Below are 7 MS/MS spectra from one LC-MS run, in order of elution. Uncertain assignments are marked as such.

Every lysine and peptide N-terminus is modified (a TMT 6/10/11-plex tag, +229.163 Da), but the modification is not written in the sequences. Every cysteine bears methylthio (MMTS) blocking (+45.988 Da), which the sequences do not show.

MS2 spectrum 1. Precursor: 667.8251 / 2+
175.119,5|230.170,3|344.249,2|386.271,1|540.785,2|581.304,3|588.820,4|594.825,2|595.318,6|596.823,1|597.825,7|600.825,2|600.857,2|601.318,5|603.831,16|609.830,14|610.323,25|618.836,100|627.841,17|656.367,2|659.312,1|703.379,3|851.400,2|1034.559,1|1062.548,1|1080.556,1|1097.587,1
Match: RNSS(ph)FSTAR
Confidence in the match: tentative, 50%
Other possibilities: RNS(ph)SFSTAR, doubtful, 35%
Taxon: Mus musculus
Marked peaks for the first candidate:
precursor-H3PO4 2+ 618.836
y1 175.119
cleaved tag 230.170
y5 581.304
y8-H3PO4 851.400
b4-H3PO4 656.367
b1 386.271
b8-H3PO4 1062.548
precursor-NH3 2+ 659.312

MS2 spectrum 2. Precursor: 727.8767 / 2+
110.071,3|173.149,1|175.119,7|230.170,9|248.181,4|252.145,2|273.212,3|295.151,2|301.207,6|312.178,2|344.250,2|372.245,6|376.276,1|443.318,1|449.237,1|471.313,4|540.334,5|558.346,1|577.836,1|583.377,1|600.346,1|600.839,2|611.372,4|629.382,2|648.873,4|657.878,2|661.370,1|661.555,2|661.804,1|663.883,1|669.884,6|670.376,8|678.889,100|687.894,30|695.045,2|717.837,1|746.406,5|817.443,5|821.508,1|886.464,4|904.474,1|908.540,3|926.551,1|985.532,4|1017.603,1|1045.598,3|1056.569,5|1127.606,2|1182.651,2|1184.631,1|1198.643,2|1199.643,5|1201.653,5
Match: AAVS(ph)APLSHHR
Confidence in the match: confident, 98%
Theoretical neutral mass: 1453.7394 Da
Bonds covered: 8 of 10
Taxon: Mus musculus
Residues the ladder does not order: P6-S8
Marked peaks:
precursor-H3PO4 2+ 678.889
cleaved tag 230.170
y1 175.119
b2 372.245
b1 301.207
b4-H3PO4 540.334
y6 746.406
y7 817.443
y10-H3PO4 1056.569
b5-H3PO4 611.372
y8-H3PO4 886.464
b3 471.313
y9-H3PO4 985.532
a1 273.212
b9-H3PO4 1045.598
imm(H) 110.071
b8-H3PO4 908.540
a2 344.250
y2 312.178
b10-H3PO4 1182.651
y2-NH3 295.151
b7-H3PO4 821.508
a3 443.318
y3 449.237

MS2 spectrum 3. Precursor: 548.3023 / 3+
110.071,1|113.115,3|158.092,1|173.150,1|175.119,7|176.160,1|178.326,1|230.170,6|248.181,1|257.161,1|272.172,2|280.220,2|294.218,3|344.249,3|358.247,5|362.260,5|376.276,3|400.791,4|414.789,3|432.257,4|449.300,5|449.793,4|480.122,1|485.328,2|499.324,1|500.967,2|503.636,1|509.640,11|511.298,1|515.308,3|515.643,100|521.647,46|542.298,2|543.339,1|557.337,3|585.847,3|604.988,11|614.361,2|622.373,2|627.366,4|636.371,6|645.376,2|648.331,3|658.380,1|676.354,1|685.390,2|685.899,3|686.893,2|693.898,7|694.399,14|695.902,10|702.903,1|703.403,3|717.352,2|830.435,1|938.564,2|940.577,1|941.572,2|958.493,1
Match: KQLS(ph)SEGTVR
Confidence in the match: confident, 99%
Theoretical neutral mass: 1641.8857 Da
Bonds covered: 6 of 9
Taxon: Mus musculus
Residues the ladder does not order: S5-E6, G7-V9
Marked peaks:
precursor-H3PO4 3+ 515.643
y1 175.119
cleaved tag 230.170
b8-H3PO4 2+ 636.371
b4-H3PO4 2+ 449.300
b2 2+ 358.247
y4 432.257
b7-H3PO4 2+ 585.847
b3 2+ 414.789
b1 2+ 294.218
b6-H3PO4 2+ 557.337
y6 648.331
b9-H3PO4 2+ 685.899
y7-H3PO4 717.352
precursor-H2O 3+ 542.298
y9-H3PO4 958.493
y8-H3PO4 830.435
y1-NH3 158.092
y2-NH3 257.161
b8-H2O 2+ 676.354

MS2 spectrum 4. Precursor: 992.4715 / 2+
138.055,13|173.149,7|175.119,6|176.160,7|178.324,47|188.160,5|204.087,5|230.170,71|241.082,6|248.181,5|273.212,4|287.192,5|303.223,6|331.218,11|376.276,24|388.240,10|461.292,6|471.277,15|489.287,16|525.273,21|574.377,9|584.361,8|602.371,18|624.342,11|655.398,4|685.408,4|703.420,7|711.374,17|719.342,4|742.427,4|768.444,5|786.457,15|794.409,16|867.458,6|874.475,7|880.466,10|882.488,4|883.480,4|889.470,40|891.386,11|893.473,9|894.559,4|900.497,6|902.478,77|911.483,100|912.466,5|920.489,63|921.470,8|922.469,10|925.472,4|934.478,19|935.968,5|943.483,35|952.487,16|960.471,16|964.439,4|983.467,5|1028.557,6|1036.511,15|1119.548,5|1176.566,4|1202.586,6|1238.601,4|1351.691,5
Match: TGTLTT(ph)NQM(ox)SVCK
Confidence in the match: fairly confident, 95%
Theoretical neutral mass: 1982.9282 Da
Bonds covered: 9 of 12
Taxon: Mus musculus
Residues the ladder does not order: T6-M9
Marked peaks:
cleaved tag 230.170
precursor-H3PO4 2+ 943.483
y1 376.276
y2 525.273
b4 602.371
y4 711.374
y5-CH4SO 794.409
precursor-CH4SO 2+ 960.471
b3 489.287
b6-H3PO4 786.457
y7-CH4SO 1036.511
b3-H2O 471.277
b1 331.218
y3 624.342
b2 388.240
y6-CH4SO 922.469
a4 574.377
b4-H2O 584.361
b5 703.420
b7-H3PO4 900.497
a3 461.292
b8-H3PO4 1028.557
a1 303.223
precursor-H2O 2+ 983.467
b5-H2O 685.408

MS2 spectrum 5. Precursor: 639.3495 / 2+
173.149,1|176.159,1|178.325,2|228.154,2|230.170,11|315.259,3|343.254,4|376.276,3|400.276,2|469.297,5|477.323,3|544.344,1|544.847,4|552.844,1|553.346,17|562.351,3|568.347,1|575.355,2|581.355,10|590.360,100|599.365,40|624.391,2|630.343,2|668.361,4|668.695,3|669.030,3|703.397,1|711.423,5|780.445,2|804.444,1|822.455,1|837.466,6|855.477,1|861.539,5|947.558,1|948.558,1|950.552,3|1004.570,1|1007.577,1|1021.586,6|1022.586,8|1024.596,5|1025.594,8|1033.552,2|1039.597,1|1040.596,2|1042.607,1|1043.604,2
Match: LGS(ph)SFTK
Confidence in the match: confident, 99%
Theoretical neutral mass: 1276.6834 Da
Bonds covered: 6 of 6
Taxon: Mus musculus
Residues the ladder does not order: none
Marked peaks:
precursor-H3PO4 2+ 590.360
cleaved tag 230.170
y6-H3PO4 837.466
b3-H3PO4 469.297
y4 711.423
b1 343.254
y1 376.276
y2 477.323
a1 315.259
b2 400.276
precursor-H2O 2+ 630.343
y3 624.391
y5-H3PO4 780.445
b5-H3PO4 703.397
b6-H3PO4 804.444

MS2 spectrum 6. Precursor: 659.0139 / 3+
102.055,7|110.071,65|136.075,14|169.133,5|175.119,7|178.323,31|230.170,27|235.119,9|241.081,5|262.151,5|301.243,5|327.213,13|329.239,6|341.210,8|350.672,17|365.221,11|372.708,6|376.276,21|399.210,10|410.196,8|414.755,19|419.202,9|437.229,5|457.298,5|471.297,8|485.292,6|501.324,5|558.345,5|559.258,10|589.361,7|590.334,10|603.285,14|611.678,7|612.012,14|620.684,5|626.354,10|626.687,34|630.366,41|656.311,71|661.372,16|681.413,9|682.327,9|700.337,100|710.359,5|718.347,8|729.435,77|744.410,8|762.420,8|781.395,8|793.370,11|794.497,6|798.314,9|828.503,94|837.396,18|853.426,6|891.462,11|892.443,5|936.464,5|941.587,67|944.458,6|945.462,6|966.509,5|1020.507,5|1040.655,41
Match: VTAEVVLVHPGGGS(ph)TSR
Confidence in the match: tentative, 45%
Other possibilities: VTAEVVLVHPGGGST(ph)SR, tentative, 45%; VTAEVVLVHPGGGSTS(ph)R, doubtful, 5%
Taxon: Mus musculus
Marked peaks for the first candidate:
y8-H3PO4 700.337
b6 828.503
b5 729.435
b7 941.587
imm(H) 110.071
b4 630.366
b8 1040.655
cleaved tag 230.170
y9-H3PO4 837.396
y8-H3PO4 2+ 350.672
y7-H3PO4 603.285
precursor-H3PO4 3+ 626.354
y9-H3PO4 2+ 419.202
y8 798.314
int. HP 235.119
imm(E) 102.055
b9 2+ 589.361
y1 175.119
b1 329.239
y10-H3PO4 936.464
b3 501.324
y2 262.151
a1 301.243

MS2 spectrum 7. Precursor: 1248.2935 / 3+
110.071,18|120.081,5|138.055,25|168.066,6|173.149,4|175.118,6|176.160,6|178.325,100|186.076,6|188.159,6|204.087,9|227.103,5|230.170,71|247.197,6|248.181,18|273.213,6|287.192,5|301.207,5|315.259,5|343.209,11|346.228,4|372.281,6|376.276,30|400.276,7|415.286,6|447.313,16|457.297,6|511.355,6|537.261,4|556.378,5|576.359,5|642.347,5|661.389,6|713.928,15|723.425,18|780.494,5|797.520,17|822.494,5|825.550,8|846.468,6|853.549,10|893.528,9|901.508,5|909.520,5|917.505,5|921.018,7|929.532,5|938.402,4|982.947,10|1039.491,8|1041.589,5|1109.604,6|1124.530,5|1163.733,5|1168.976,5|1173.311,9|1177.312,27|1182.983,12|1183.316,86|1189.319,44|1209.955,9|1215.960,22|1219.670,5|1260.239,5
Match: ARVPTVPPRPGS(ph)SLSGS(ph)IENLESEAVFEAK
Confidence in the match: doubtful, 25%
Other possibilities: ARVPTVPPRPGS(ph)SLS(ph)GSIENLESEAVFEAK, doubtful, 25%; ARVPTVPPRPGS(ph)S(ph)LSGSIENLESEAVFEAK, doubtful, 15%; ARVPTVPPRPGS(ph)SLSGSIENLES(ph)EAVFEAK, doubtful, 10%
Marked peaks for the first candidate:
cleaved tag 230.170
y1 376.276
y4 723.425
y2 447.313
b12-H3PO4 2+ 713.928
b6 853.549
y6 893.528
a6 825.550
y8 1109.604
a1 273.213
y3 576.359
imm(F) 120.081
b3 556.378
b1 301.207
y5 822.494

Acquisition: The sample was obtained from Mus musculus. The study asks how the natural compound Corylin delays aging in mice, using proteome, phosphoproteome and lysine acetylome profiling of quadriceps, kidney and liver from male and female mice. Young, aged, and aged Corylin-treated mice are compared, with samples multiplexed by TMT 10-plex labeling alongside a pooled reference channel. These runs are the phosphoproteome part. The sample: strain: C57BL/6J; material: quadriceps muscle; extract: TiO2 phosphopeptide enrichment (acetyl-lysine flow-through); sex: male; mixed groups: young, aged, aged + Corylin, pooled reference. The enzyme used for digestion was trypsin. The instrument was Orbitrap Fusion Lumos.